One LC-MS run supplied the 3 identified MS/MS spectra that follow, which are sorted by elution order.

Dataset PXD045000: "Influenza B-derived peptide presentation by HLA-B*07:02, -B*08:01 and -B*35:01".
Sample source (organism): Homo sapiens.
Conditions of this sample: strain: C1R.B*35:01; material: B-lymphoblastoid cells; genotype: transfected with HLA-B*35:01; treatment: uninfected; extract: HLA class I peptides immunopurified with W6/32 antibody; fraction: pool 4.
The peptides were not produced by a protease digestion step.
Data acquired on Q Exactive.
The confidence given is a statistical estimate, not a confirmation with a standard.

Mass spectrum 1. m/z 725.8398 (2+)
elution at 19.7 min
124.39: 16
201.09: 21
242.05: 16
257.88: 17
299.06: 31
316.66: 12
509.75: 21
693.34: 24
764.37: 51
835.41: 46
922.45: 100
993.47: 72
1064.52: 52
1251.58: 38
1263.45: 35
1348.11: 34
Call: AEGEAASAASSTSSPK (confidence 90%)
Precursor error: +4.6 ppm
Order taken from the database: A1-E2, G3-E4, S10-K16
Annotated peaks: 693.34 -> y7, 764.37 -> y8, 835.41 -> y9, 922.45 -> y10, 993.47 -> y11, 1064.52 -> y12, 201.09 -> b2

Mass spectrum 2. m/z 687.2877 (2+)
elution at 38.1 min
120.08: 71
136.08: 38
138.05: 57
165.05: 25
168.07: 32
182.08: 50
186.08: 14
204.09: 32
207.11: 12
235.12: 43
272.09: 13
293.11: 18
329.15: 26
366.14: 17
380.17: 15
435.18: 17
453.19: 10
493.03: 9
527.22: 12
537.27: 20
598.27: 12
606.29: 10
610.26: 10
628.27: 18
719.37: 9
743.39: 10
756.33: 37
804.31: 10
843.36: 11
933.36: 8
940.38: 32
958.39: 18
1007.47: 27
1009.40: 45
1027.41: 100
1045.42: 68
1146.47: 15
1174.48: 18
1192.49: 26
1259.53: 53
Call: HPYETQSDSFY (confidence 99%)
Precursor error: +2.7 ppm
Order taken from the database: H1-P2, Y3-E4
Annotated peaks: 182.08 -> y1, 329.15 -> y2, 235.12 -> b2, 527.22 -> b4, 628.27 -> b5, 756.33 -> b6, 843.36 -> b7, 958.39 -> b8, 1045.42 -> b9, 1192.49 -> b10, 380.17 -> b3-18, 610.26 -> b5-18, 940.38 -> b8-18, 1027.41 -> b9-18, 1174.48 -> b10-18, 293.11 -> int. YE, 136.08 -> imm. Y

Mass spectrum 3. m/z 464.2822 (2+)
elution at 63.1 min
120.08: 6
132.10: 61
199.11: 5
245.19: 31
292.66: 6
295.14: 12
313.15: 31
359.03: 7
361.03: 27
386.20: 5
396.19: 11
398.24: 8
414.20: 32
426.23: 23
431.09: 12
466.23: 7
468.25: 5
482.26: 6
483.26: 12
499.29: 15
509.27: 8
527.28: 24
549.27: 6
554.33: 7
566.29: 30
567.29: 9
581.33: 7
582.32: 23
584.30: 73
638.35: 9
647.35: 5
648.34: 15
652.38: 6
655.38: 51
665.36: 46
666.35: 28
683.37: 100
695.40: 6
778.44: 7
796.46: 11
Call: TPSQIGVIL (confidence 98%)
Precursor error: +6.6 ppm
Order taken from the database: T1-P2, S3-Q4
Annotated peaks: 132.10 -> y1, 245.19 -> y2, 199.11 -> b2, 414.20 -> b4, 527.28 -> b5, 584.30 -> b6, 683.37 -> b7, 796.46 -> b8, 396.19 -> b4-18, 509.27 -> b5-18, 566.29 -> b6-18, 665.36 -> b7-18, 778.44 -> b8-18, 386.20 -> a4, 499.29 -> a5, 655.38 -> a7, 295.14 -> int. PSQ-18, 313.15 -> int. PSQ, 398.24 -> int. QIGV, 426.23 -> int. PSQI, 483.26 -> int. PSQIG, 582.32 -> int. PSQIGV